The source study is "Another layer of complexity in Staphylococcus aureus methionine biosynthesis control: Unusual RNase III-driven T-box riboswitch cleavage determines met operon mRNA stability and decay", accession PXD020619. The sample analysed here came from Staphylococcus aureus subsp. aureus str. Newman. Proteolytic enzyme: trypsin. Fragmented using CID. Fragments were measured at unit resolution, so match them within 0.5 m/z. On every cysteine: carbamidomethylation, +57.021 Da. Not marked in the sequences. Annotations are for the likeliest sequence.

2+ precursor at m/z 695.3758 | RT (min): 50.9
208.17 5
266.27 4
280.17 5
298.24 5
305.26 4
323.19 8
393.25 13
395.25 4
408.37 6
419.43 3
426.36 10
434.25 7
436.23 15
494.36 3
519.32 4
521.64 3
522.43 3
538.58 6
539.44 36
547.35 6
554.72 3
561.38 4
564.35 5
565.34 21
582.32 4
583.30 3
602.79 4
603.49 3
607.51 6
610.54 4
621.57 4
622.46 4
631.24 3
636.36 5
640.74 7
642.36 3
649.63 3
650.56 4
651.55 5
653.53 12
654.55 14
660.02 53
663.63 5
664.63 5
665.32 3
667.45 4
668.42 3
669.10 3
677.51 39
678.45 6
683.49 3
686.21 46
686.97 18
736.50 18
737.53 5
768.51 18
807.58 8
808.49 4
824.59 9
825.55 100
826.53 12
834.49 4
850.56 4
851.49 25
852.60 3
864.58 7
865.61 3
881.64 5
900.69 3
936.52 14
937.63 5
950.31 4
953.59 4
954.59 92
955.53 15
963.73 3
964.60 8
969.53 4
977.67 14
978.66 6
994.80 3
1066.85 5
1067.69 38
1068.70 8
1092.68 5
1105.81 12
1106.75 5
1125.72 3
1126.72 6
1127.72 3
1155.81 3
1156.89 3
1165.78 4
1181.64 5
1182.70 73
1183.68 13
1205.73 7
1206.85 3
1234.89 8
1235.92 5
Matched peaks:
208.17	b2
298.24	y2
305.26	b3-H2O
323.19	b3
426.36	y3
436.23	b4
522.43	y4-NH3
539.44	y4
547.35	b5-H2O
565.34	b5
622.46	b6
654.55	y5
660.02	y11++
686.21	precursor-H2O++
736.50	b7
737.53	b7 13C
768.51	y6
807.58	y7-H2O
825.55	y7
826.53	y7 13C
834.49	b8-NH3
851.49	b8
852.60	b8 13C
936.52	y8-H2O
954.59	y8
955.53	y8 13C
964.60	b9
1067.69	y9
1068.70	y9 13C
1092.68	b10
1182.70	y10
1183.68	y10 13C
1205.73	b11
1206.85	b11 13C
ID: AK[+8.0142]DIEGNDIQLR[+10.0083]
Confidence in the match: 0.99
Elemental formula: C45[13C]12H98N12[15N]6O21
Monoisotopic mass: 1388.7379 Da
Precursor error: -0.6 ppm
Matched intensity: 66%
Cleavages seen: 11 of 11
Precursor neutral mass: 1388.737 Da
Residues whose order the peaks leave open: none